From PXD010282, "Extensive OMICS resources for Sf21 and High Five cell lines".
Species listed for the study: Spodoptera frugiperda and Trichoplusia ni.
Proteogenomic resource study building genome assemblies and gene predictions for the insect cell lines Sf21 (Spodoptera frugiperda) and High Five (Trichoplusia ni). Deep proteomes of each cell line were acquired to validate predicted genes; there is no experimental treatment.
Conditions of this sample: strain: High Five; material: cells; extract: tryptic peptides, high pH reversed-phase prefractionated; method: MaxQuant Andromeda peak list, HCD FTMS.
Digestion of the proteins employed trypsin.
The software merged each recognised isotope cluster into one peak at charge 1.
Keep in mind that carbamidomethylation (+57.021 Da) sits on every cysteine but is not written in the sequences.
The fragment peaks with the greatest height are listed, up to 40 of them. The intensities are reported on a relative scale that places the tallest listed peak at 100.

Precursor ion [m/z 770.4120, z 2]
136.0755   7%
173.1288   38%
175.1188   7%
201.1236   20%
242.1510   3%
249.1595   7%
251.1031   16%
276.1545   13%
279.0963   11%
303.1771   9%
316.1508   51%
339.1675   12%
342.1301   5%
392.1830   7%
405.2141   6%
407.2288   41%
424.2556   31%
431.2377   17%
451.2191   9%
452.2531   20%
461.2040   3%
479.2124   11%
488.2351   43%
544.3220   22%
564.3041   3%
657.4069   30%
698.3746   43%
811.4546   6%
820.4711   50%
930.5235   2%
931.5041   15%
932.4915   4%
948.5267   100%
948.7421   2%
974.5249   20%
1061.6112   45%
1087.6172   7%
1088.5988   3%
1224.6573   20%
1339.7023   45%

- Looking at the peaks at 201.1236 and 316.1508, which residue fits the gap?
  The two peaks differ by 115.0272; this matches aspartate (D), residue mass 115.0269.

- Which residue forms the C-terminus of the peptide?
  R (arginine).

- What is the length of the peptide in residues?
  Residues: 12.

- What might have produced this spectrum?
  SIDYIQYLLQQR
Reliability: 99%
Other contenders: none found

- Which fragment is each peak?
  136.0755 is immonium Y, 173.1288 is a2, 175.1188 is y1, 201.1236 is b2, 242.1510 is internal IQ, 251.1031 is internal DY-CO, 279.0963 is internal DY, 303.1771 is y2, 316.1508 is b3, 392.1830 is internal IDY, 405.2141 is internal YIQ, 431.2377 is y3, 451.2191 is a4, 461.2040 is b4-H2O, 479.2124 is b4, 544.3220 is y4, 657.4069 is y5, 820.4711 is y6, 931.5041 is y7-NH3, 948.5267 is y7, 1061.6112 is y8, 1224.6573 is y9, 1339.7023 is y10

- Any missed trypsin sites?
  Count: 0.

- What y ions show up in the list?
  y1, y2, y3, y4, y5, y6, y7, y8, y9 and y10.